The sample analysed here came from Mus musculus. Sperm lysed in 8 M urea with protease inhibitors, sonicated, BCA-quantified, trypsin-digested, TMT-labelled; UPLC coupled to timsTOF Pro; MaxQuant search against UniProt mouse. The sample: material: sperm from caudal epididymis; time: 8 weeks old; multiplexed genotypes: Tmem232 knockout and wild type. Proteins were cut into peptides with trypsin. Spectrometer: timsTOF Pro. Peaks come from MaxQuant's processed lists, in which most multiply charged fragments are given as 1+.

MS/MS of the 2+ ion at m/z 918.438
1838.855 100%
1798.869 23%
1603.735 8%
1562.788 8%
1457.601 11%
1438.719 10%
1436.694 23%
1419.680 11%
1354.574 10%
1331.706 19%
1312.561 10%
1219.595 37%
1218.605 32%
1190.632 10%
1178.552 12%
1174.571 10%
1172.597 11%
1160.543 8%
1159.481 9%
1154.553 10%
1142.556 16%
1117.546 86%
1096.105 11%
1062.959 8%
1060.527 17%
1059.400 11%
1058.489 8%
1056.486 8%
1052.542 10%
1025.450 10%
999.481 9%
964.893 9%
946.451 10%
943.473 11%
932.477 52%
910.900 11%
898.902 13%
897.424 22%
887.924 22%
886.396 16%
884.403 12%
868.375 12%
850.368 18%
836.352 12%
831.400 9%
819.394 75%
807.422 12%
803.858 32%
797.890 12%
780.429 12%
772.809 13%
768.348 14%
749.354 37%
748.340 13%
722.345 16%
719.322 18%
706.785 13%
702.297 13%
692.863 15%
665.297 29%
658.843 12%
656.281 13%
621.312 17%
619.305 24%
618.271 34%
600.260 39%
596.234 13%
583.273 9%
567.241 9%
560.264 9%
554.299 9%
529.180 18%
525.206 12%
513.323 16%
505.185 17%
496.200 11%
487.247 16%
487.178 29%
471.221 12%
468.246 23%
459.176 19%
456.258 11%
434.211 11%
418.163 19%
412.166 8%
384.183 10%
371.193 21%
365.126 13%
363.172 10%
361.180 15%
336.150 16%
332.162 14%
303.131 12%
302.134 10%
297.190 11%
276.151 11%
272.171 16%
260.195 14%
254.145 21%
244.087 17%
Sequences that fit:
- ESNSSLTGQLAELESDR, firm, 99%
Cleavages seen: 9 of 16
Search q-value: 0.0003
From protein: Coiled-coil domain-containing protein 136 (Ccdc136, Q3TVA9)
Residues: 242-258
Protein's organism: Mus musculus
Order taken from the database: E1-S4, L13-R17
Peak assignments: y5 (619.305) | y6 (748.340) | y7 (819.394) | y8 (932.477) | y9 (1060.527) | y10 (1117.546) | y11 (1218.605) | y12 (1331.706) | b4 (418.163) | b5 (505.185) | b6 (618.271) | b7 (719.322) | b5-H2O (487.178) | b6-H2O (600.260) | b7-NH3 (702.297) | b9-H2O (886.396) | b10-H2O (999.481) | a3 (303.131)